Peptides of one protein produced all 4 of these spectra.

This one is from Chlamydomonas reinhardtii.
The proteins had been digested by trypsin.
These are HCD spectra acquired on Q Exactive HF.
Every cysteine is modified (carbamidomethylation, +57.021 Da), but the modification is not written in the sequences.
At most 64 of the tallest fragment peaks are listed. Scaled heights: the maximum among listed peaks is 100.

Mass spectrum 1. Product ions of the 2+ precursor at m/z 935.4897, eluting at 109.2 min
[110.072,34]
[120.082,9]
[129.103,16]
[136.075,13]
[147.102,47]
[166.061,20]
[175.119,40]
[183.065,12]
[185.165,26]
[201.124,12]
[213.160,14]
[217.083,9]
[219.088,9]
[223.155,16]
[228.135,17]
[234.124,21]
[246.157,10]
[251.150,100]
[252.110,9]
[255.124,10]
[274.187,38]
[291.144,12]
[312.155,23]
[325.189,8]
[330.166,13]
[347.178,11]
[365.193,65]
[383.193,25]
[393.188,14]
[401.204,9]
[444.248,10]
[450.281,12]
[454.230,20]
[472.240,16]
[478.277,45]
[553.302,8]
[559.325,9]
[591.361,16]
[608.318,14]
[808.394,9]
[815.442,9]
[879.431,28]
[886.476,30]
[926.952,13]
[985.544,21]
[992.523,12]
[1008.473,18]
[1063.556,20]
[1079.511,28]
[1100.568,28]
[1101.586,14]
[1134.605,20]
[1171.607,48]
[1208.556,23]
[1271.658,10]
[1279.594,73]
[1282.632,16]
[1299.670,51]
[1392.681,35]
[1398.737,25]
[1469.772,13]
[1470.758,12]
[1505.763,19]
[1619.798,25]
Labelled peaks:
| m/z | ion |
|---|---|
| 1299.670 | y12 |
| 1171.607 | y11 |
| 175.119 | y1 |
| 886.476 | y8 |
| 1100.568 | y10 |
| 1398.737 | y13 |
| 383.193 | b4-H2O |
| 312.155 | b3-H2O |
| 985.544 | y9 |
| 454.230 | b5-H2O |
| 1282.632 | y12-NH3 |
| 472.240 | b5 |
| 1469.772 | y14 |
| 330.166 | b3 |
| 444.248 | a5 |
| 246.157 | y2 |
| 815.442 | y7 |
| 217.083 | b2 |
| 401.204 | b4 |
| 559.325 | y5 |
| 553.302 | b6-H2O |
Sequence: ESLAAVQADVAQQAELAR
Assignment confidence: secure, 99%
Not ruled out: none

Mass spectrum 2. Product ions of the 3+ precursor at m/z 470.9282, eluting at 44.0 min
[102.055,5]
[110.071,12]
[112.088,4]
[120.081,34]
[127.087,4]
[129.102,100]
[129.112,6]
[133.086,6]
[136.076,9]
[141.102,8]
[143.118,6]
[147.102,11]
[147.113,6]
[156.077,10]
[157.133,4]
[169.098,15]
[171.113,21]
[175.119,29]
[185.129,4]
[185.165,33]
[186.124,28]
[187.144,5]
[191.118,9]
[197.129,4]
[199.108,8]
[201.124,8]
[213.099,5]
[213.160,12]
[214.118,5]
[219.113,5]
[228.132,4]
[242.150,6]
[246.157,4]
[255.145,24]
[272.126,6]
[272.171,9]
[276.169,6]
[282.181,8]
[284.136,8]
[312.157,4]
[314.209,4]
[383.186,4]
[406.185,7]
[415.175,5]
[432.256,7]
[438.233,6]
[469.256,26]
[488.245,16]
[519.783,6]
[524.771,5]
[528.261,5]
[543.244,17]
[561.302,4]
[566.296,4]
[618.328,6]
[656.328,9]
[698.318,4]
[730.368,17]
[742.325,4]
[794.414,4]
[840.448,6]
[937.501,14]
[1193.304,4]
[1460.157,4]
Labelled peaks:
| m/z | ion |
|---|---|
| 120.081 | imm(F) |
| 175.119 | y1 |
| 469.256 | y8++ |
| 543.244 | y4 |
| 937.501 | y8 |
| 110.071 | imm(H) |
| 656.328 | y5 |
| 282.181 | PAL internal |
| 406.185 | y3 |
| 840.448 | y7 |
| 129.112 | imm(R) |
| 519.783 | y9++ |
| 272.126 | y4++ |
| 276.169 | b2 |
| 112.088 | imm(R-NH3) |
Sequence: FKPTPALLHACR
Assignment confidence: secure, 99%
Not ruled out: none

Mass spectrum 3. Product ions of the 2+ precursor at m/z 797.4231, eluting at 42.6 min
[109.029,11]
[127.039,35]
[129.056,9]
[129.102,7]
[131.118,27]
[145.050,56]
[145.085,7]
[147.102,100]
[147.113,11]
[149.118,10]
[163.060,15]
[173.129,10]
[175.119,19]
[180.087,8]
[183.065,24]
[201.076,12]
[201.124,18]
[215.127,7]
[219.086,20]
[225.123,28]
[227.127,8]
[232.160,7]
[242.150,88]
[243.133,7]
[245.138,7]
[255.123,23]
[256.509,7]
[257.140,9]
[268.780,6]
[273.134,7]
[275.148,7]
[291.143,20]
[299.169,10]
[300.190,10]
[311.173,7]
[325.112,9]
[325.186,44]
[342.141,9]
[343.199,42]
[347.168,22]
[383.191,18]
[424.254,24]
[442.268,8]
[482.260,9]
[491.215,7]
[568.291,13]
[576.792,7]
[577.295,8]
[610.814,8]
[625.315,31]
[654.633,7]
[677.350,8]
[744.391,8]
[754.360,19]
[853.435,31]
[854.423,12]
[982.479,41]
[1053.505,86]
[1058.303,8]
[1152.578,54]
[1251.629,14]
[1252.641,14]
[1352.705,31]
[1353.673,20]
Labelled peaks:
| m/z | ion |
|---|---|
| 242.150 | b2 |
| 1053.505 | y9 |
| 1152.578 | y10 |
| 325.186 | b3-H2O |
| 343.199 | b3 |
| 982.479 | y8 |
| 625.315 | y5 |
| 1352.705 | y12 |
| 853.435 | y7 |
| 225.123 | b2-NH3 |
| 424.254 | b4-H2O |
| 175.119 | y1 |
| 754.360 | y6 |
| 201.124 | TV internal |
| 1252.641 | y11 isotope |
| 1251.629 | y11 |
| 568.291 | y4 |
| 300.190 | TVV internal |
| 173.129 | TV-CO internal |
| 577.295 | y10++ isotope |
| 442.268 | b4 |
| 576.792 | y10++ |
Sequence: LQTVVAEVEGHQQR
Assignment confidence: secure, 99%
Not ruled out: none

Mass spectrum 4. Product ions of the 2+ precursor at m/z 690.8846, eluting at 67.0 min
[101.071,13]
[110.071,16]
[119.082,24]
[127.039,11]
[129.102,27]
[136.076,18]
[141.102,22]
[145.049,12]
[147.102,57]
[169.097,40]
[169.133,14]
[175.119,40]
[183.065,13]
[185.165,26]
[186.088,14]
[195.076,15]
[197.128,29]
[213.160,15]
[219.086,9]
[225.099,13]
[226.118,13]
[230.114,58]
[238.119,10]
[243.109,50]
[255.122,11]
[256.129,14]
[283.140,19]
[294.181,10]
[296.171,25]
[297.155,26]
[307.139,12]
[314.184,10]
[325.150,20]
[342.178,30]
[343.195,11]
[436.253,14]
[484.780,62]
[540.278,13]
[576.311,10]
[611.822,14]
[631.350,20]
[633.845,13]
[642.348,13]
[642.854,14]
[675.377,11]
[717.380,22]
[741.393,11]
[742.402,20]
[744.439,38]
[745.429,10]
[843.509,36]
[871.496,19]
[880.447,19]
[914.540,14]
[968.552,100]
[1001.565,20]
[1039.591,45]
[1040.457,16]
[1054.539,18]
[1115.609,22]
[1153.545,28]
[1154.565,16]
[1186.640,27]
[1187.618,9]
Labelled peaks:
| m/z | ion |
|---|---|
| 968.552 | y9 |
| 484.780 | y9++ |
| 243.109 | b3 |
| 1039.591 | y10 |
| 175.119 | y1 |
| 342.178 | b4 |
| 325.150 | b4-NH3 |
| 871.496 | y8 |
| 186.088 | b2 |
| 436.253 | y8++ |
| 225.099 | b3-H2O |
| 675.377 | y6 |
| 294.181 | PPV internal |
| 314.184 | a4 |
| 576.311 | y5 |
Sequence: ANGVAPPVVLSSNR
Assignment confidence: secure, 99%
Not ruled out: none

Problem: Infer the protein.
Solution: Cilia- and flagella-associated protein 74 (CFAP74, D4P3R7).